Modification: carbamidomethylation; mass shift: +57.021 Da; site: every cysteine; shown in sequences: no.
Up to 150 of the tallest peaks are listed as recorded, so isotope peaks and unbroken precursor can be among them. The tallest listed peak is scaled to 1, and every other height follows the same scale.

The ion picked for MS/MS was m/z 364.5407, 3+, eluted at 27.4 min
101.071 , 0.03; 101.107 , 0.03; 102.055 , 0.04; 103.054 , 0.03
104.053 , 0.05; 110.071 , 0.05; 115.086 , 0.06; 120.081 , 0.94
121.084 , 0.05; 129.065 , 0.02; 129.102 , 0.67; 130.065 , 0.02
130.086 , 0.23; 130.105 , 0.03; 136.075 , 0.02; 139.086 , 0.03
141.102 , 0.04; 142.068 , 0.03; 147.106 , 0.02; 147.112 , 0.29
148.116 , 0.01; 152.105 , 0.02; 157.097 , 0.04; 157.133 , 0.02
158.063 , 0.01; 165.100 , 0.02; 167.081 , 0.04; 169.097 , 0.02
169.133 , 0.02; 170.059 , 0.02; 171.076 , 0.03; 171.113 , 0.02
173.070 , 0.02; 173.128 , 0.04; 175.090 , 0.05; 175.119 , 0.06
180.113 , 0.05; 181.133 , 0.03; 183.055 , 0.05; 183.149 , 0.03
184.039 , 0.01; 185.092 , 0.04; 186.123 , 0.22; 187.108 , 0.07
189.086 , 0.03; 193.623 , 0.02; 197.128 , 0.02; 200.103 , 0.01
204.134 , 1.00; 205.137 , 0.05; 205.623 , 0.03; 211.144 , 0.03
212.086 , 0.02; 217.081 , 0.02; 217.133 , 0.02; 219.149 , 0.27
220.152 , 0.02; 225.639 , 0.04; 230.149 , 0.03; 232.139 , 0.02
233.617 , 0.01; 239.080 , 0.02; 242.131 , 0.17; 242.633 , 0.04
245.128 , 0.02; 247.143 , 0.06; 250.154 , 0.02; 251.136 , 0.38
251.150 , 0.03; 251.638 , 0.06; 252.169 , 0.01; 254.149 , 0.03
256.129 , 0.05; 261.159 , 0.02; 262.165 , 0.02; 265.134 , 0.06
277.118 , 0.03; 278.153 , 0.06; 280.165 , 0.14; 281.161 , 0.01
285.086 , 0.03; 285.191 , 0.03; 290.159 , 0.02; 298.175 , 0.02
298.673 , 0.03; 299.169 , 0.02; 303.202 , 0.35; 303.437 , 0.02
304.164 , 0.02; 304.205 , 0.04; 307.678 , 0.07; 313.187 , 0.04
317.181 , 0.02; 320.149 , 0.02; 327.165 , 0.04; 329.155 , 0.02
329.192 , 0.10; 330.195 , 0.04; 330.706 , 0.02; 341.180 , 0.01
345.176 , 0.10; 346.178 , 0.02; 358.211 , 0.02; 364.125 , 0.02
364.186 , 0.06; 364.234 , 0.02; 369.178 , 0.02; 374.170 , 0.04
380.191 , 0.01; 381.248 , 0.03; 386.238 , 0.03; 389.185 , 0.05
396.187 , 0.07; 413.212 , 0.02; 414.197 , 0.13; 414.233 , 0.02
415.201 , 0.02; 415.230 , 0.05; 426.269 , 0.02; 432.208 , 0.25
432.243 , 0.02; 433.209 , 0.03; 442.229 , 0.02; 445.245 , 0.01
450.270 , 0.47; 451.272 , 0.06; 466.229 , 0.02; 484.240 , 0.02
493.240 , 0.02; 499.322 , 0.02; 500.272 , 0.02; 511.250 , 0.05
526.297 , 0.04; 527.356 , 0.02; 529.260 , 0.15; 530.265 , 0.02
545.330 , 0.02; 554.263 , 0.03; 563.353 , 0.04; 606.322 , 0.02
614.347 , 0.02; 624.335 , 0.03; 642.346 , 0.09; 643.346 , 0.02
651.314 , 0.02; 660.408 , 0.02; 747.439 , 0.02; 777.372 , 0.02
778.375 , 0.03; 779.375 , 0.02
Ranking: {"N(+0.98)TKSPLFVGK": "99%"}
Theoretical neutral mass: 1090.6023 Da
Precursor error: -1.8 ppm
Share of listed intensity explained: 68%
Cleavages seen: 8 of 9
Precursor neutral mass: 1090.600 Da
Order not fixed by the main ion series: N1-T2
Peak assignments:
101.107,immonium K
120.081,immonium F
121.084,immonium F iso1
129.102,y1-H2O
130.086,y1-NH3
130.105,y1-H2O iso1
147.112,y1
148.116,y1 iso1
152.105,y3^2+
157.097,internal VG
167.081,internal SP-H2O
183.149,internal PL-CO
185.092,internal SP
186.123,y2-H2O
187.108,y2-NH3
189.086,a2
204.134,y2
205.137,y2 iso1
211.144,internal PL
217.081,b2
219.149,internal FV-CO
220.152,internal FV-CO iso1
225.639,y4^2+
230.149,internal TK
247.143,internal FV
256.129,b5-H2O^2+
261.159,internal LF
265.134,b5^2+
280.165,internal SPL-H2O
285.191,y3-H2O
298.175,internal SPL
303.202,y3
304.164,internal FVG
304.205,y3 iso1
313.187,internal KSP
317.181,a3
327.165,b3-H2O
330.706,y6^2+
345.176,b3
346.178,b3 iso1
358.211,internal PLF
414.197,b4-H2O
414.233,internal TKSP
415.201,b4-H2O iso1
426.269,internal KSPL
432.208,b4
433.209,b4 iso1
445.245,internal SPLF
450.270,y4
451.272,y4 iso1
511.250,b5-H2O
529.260,b5
530.265,b5 iso1
563.353,y5
614.347,a6
624.335,b6-H2O
642.346,b6
643.346,b6 iso1
660.408,y6
747.439,y7

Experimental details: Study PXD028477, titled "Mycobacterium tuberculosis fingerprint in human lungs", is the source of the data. Organisms in this study: Homo sapiens and Mycobacterium tuberculosis H37Rv. The sample: material: exhaled breath condensate; extract: total protein, trypsin digest. Enzymatic digestion was performed using trypsin. What were the spectra measured on? Q Exactive HF-X.